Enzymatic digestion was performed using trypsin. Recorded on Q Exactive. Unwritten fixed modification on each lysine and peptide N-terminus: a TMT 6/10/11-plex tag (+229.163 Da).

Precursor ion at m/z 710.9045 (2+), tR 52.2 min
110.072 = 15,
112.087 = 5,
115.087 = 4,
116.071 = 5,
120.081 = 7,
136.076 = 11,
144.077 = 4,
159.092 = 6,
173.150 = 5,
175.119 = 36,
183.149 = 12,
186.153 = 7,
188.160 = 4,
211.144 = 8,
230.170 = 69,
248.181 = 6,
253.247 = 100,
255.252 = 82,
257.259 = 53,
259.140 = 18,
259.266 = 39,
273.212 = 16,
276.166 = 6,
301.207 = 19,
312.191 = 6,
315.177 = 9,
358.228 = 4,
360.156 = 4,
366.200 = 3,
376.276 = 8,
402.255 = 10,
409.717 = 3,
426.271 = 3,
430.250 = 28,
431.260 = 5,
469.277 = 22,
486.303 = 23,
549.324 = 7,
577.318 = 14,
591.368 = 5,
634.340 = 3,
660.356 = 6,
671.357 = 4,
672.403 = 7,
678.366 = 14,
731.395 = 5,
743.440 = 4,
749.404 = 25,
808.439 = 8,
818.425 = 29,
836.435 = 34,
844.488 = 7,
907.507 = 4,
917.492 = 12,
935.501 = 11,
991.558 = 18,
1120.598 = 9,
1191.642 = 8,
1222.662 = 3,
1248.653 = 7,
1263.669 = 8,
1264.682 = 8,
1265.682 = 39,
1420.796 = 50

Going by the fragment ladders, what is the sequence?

A precursor at m/z 710.9045 with charge 2+ means a neutral mass of 1419.794 Da.

y series from the C-terminal end, starting value H2O + H+ (19.018):
y1 175.119: +156.101 = R
y2 276.166: +101.047 = T
y4 486.303: +210.137 = a gap (could be L/I + P, in either order)
y6 672.403: +186.100 = a gap (could be S + V, in either order)
y7 743.440: +71.037 = A
y8 844.488: +101.048 = T
y9 991.558: +147.070 = F
y10 1120.598: +129.040 = E
Remaining mass between the last y ion and MH+: 300.20 = A with the terminal +229.16

b series, read from the N-terminus, beginning at a proton (1.007):
b1 301.207: +300.200 = A with the terminal +229.16
b2 430.250: +129.043 = E
b3 577.318: +147.068 = F
b4 678.366: +101.048 = T
b5 749.404: +71.038 = A
b6 836.435: +87.031 = S
b7 935.501: +99.066 = V

Partial sequence: AEFTASV<gap 210.137>TR.

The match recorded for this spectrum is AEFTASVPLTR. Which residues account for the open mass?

PL weighs 210.137, for the gap of 210.137.
Calculated mass 1419.792 Da; observed 1419.794 Da.

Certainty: 99%
Marked peaks:
* 112.09 = imm. R-NH3
* 120.08 = imm. F
* 175.12 = y1
* 230.17 = intact tag
* 259.14 = y2-NH3
* 273.21 = a1
* 276.17 = y2
* 301.21 = b1
* 312.19 = int. PLT
* 402.26 = a2
* 430.25 = b2
* 469.28 = y4-NH3
* 486.30 = y4
* 549.32 = a3
* 577.32 = b3
* 660.36 = b4-H2O
* 672.40 = y6
* 678.37 = b4
* 731.40 = b5-H2O
* 743.44 = y7
* 749.40 = b5
* 808.44 = a6
* 818.43 = b6-H2O
* 836.44 = b6
* 844.49 = y8
* 907.51 = a7
* 917.49 = b7-H2O
* 935.50 = b7
* 991.56 = y9
* 1120.60 = y10
* 1420.80 = precursor